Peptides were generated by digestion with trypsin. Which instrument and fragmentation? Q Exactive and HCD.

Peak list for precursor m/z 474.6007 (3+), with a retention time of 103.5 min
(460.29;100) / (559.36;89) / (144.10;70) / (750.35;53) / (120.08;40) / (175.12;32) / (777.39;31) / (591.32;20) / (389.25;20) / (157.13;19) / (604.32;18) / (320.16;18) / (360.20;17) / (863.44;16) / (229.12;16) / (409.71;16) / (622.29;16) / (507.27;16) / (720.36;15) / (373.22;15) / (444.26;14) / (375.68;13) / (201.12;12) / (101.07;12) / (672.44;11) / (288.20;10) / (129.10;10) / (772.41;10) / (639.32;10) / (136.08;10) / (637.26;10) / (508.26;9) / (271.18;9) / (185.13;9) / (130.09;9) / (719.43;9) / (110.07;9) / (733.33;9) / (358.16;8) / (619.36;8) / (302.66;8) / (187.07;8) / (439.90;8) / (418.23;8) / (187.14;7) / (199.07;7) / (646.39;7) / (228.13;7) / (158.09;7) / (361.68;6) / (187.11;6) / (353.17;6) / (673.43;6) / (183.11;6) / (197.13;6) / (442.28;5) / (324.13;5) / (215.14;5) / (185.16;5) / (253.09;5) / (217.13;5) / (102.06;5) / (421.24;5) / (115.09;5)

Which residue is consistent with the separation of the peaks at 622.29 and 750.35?
The gap is 128.06, which matches glutamine (Q), residue mass 128.06.

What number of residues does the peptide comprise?
The peptide is 13 residues long.

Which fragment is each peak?
175.12	y1
288.20	y2
389.25	y3
460.29	y4
559.36	y5
672.44	y6
185.13	b2
622.29	b6
750.35	b7
375.68	b7^2+
863.44	b8
158.09	y1-17
271.18	y2-17
442.28	y4-18
733.33	b7-17
157.13	a2
187.07	int(AD)
187.14	int(TI-28)
197.13	int(TI-18)
215.14	int(TI)
253.09	int(DH)
324.13	int(ADH)
101.07	immonium Q
110.07	immonium H

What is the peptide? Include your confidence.
- IADHANQLVATIR | confident, 99%